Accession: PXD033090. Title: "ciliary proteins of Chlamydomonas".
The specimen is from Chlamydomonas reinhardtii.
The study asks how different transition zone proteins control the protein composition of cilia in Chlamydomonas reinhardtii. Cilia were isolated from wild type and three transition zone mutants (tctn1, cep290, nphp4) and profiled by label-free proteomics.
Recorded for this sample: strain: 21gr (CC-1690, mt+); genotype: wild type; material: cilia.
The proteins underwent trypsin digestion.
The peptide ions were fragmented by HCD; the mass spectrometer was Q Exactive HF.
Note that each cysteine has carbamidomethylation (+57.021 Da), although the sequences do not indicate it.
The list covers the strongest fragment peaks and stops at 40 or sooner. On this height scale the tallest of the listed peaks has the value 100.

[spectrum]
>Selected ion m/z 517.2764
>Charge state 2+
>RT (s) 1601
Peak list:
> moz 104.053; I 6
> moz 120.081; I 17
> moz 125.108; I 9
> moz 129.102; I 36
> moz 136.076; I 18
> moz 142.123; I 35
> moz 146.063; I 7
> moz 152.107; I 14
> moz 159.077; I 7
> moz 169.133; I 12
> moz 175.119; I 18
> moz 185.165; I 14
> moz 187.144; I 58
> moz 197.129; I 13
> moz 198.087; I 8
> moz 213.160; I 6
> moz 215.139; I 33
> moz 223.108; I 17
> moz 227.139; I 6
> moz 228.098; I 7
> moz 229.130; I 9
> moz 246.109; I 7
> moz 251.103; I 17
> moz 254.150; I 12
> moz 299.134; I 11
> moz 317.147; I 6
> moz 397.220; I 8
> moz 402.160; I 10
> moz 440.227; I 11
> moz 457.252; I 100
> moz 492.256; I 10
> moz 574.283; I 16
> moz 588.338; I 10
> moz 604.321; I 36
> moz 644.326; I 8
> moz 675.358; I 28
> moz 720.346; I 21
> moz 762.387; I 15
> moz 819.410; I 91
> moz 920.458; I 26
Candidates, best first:
- LTGSAFPGAGR	99%
Chemical formula: C45H72N14O14
Mass error: +2.9 ppm
Backbone bonds with an ion: 7 of 10
Stretches of unproven order: P7-G10
Peak annotations:
120.081,imm. F
159.077,int(TG)
175.119,y1+
187.144,a2+
197.129,b2-H2O+
215.139,b2+
228.098,int(TGS-H2O)
229.130,y5++
246.109,int(TGS)
254.150,b3-H2O+
317.147,int(TGSA)
440.227,y5-NH3+
457.252,y5+
604.321,y6+
675.358,y7+
762.387,y8+
819.410,y9+
920.458,y10+